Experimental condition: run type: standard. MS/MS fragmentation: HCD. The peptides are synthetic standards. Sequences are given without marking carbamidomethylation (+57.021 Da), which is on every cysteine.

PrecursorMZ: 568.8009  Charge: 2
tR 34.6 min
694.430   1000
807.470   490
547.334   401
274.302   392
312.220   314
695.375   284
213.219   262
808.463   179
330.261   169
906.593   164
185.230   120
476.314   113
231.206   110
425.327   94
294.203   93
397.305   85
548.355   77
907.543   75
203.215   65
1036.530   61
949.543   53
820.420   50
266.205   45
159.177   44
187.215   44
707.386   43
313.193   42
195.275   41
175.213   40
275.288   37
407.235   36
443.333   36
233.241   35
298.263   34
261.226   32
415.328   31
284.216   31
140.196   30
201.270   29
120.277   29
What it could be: {"ETVIFASDVR": "60%"}
Annotated peaks: -